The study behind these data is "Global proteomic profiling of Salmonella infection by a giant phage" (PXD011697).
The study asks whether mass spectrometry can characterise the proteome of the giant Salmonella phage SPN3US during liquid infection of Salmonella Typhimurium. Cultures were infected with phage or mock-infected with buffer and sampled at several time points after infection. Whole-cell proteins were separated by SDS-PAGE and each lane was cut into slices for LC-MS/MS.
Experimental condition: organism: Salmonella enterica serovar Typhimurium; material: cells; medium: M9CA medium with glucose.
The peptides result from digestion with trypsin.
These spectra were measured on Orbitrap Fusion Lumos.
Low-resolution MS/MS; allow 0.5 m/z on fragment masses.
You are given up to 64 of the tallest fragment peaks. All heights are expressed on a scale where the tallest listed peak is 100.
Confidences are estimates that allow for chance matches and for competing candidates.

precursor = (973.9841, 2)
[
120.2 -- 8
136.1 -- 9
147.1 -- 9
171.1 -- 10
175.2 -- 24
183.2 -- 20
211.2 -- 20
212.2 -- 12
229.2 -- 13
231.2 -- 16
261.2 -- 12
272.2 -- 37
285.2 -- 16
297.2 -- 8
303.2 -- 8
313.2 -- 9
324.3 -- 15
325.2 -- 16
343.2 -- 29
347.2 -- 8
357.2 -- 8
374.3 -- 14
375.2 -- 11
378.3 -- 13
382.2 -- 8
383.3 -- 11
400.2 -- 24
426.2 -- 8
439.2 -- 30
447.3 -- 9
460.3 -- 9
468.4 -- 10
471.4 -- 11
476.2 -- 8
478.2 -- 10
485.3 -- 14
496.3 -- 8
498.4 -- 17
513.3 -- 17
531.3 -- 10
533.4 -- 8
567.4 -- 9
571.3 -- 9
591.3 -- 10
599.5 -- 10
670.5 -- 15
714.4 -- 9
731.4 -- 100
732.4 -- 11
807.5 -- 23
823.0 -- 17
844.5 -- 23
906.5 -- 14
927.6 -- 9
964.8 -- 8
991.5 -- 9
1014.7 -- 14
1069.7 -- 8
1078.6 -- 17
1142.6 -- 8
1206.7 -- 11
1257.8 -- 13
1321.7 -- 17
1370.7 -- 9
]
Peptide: STNPLLDQSM[Oxidation]LPYQAPR
Estimated confidence: confident
Modifications: oxidation on M10; Molecular formula: C84H135N23O28S; Calculated mass: 1945.9568 Da; Bonds covered: 13 of 16; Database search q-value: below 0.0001
Matched peaks: [(175.2, "y1"), (272.2, "y2"), (343.2, "y3"), (471.4, "y4"), (731.4, "y6"), (844.5, "y7"), (991.5, "y8"), (1078.6, "y9"), (1206.7, "y10"), (1321.7, "y11"), (823.0, "y14++"), (303.2, "b3"), (400.2, "b4"), (513.3, "b5"), (325.2, "y3-H2O"), (714.4, "y6-NH3"), (171.1, "b2-H2O"), (285.2, "b3-H2O"), (382.2, "b4-H2O"), (383.3, "b4-NH3"), (496.3, "b5-NH3"), (485.3, "a5"), (136.1, "imm. Y"), (732.4, "y6 isotope")]